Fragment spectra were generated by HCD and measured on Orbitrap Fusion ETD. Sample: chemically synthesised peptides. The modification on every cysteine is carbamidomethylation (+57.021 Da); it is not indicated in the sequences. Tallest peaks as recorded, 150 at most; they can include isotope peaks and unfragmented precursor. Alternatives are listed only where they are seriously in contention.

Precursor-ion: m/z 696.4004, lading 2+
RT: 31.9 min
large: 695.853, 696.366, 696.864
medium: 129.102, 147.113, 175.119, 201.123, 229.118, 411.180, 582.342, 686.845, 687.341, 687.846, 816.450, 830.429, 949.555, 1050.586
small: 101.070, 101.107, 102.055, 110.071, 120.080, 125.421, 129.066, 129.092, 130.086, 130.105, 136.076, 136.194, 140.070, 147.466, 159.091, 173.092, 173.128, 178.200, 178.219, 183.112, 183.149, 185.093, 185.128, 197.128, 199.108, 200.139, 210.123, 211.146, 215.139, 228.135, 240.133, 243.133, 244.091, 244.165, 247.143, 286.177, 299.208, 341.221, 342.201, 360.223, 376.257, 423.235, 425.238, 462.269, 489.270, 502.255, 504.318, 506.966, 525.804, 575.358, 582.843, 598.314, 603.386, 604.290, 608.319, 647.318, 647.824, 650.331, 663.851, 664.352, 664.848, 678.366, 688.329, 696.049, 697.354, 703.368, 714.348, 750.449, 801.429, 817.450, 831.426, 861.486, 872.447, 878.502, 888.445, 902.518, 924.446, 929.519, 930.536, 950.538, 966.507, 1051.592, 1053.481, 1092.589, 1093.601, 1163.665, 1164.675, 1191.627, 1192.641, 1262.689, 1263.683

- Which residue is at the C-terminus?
  K, lysine.

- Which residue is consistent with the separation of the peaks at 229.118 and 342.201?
  The step is 113.083; leucine or isoleucine (L/I) has residue mass 113.084 and matches it.

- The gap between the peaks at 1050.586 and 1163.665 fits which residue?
  The spacing of 113.079 matches leucine or isoleucine (L/I), whose residue mass is 113.084.

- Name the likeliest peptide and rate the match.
  EVLTAQFVQKTK [confident, 98%]

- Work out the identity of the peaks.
  129.102 is y1-H2O; 201.123 is a2; 147.113 is y1; 229.118 is b2; 1050.586 is y9; 949.555 is y8; 582.342 is y10 2+; 878.502 is y7; 750.449 is y6; 1163.665 is y10; 1051.592 is y9 M+1; 525.804 is y9 2+; 130.086 is y1-NH3; 342.201 is b3; 120.080 is imm(F); 286.177 is int LTA; 582.843 is y10 2+ M+1; 376.257 is y3; 861.486 is y7-NH3; 1164.675 is y10 M+1; 425.238 is b4-H2O; 603.386 is y5; 101.070 is imm(Q); 130.105 is y1-H2O M+1; 504.318 is y4; 101.107 is imm(K); 102.055 is a1

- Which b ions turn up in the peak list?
  b2 and b3.